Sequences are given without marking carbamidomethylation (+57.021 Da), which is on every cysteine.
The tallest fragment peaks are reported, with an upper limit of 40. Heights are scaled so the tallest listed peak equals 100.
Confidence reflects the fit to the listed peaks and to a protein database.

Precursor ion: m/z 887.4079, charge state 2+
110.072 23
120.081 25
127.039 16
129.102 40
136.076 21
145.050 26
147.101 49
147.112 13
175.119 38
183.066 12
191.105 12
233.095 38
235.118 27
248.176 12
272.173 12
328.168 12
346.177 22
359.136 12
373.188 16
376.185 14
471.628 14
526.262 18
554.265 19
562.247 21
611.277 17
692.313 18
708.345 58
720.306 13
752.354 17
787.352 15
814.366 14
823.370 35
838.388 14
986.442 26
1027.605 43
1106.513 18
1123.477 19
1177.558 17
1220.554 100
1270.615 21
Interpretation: KFDYPHYDCPLYR (prob. 99%)
PTMs: only the fixed ones | Elemental formula: C83H112N20O22S | Theoretical neutral mass: 1772.7981 Da | Mass error: +1.8 ppm | Share of listed intensity explained: 51% | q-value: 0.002 | Source protein: AAA+ ATPase domain-containing protein (CHLRE_16g685450v5, A0A2K3CUR8) | Location: 4152-4164 | Taxon: Chlamydomonas reinhardtii | Order taken from the database: K1-D3, C9-Y12
What each peak is: 175.119 y1, 708.345 y5, 823.370 y6, 986.442 y7, 1123.477 y8, 562.247 y8^2, 1220.554 y9, 692.313 y10^2, 554.265 b4, 814.366 y12-H2O^2, 373.188 b3-H2O, 248.176 a2, 526.262 a4, 235.118 int(PH), 110.072 Imm-H, 120.081 Imm-F, 136.076 Imm-Y

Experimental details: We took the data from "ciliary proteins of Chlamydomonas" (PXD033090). Derived from Chlamydomonas reinhardtii. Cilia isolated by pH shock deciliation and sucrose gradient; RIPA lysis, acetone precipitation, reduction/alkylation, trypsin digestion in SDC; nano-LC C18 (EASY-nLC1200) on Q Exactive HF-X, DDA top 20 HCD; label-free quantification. Conditions of this sample: strain: 21gr (CC-1690, mt+); genotype: wild type; material: cilia. Enzyme: trypsin. Precursors were fragmented using HCD.